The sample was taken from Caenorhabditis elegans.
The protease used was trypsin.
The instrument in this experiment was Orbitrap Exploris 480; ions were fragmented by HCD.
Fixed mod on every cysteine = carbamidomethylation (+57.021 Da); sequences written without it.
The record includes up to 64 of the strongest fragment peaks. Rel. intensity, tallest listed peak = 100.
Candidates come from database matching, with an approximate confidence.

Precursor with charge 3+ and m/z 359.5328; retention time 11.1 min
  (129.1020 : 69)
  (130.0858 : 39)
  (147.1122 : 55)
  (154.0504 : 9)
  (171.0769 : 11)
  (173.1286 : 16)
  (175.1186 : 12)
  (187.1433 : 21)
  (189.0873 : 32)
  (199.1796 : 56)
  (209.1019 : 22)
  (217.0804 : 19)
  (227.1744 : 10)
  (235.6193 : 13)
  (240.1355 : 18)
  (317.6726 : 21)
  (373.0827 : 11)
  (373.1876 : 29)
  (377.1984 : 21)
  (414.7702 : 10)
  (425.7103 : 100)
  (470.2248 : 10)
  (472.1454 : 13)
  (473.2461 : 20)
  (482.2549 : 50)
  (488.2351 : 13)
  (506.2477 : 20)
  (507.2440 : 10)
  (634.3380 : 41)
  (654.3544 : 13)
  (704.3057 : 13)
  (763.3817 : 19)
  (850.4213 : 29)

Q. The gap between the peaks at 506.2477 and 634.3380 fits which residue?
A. The residue matching the gap of 128.0903 is lysine (K), residue mass 128.0950.

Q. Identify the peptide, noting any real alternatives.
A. LLSEKETEK
Assignment confidence: 99%

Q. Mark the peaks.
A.
y1-18	129.10
y1-17	130.09
y1	147.11
int SE-28	189.09
a2	199.18
int SE	217.08
b2	227.17
y5^2	317.67
y6-18^2	373.19
y3	377.20
y7^2	425.71
y8-18^2	473.25
y8^2	482.25
y4-18	488.24
y4	506.25
y5	634.34
y6	763.38

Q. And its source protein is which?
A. Erlin (erl-1, A3QMC6), residues 230 to 238.

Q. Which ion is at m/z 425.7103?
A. m/z 425.7103: y7^2, the last 7 residues (SEKETEK), charge 2+.